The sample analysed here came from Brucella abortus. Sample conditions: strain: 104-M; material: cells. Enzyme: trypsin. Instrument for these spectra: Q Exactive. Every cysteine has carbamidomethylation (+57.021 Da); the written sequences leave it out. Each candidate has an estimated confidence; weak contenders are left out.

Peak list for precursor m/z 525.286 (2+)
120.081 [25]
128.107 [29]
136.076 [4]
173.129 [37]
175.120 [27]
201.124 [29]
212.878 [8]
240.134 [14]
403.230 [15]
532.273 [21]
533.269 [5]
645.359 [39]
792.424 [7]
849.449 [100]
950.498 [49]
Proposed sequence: VTGFLEIDR
Assignment confidence: 0.99
Modified residues: none
Formula: C47H76N12O15
Monoisotopic mass: 1048.5553 Da
Matched intensity: 89%
Bonds covered: 7 of 8
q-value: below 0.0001
Protein: GltD, glutamate synthase, small subunit (gltD, Q57A28)
Species: Brucella abortus
Stretches of unproven order: I7-D8
Assigned peaks: imm. F at 120.08, a2+ at 173.13, y1+ at 175.12, b2+ at 201.12, b3-H2O+ at 240.13, y3+ at 403.23, y4+ at 532.27, y5+ at 645.36, y6+ at 792.42, y7+ at 849.45, y8+ at 950.50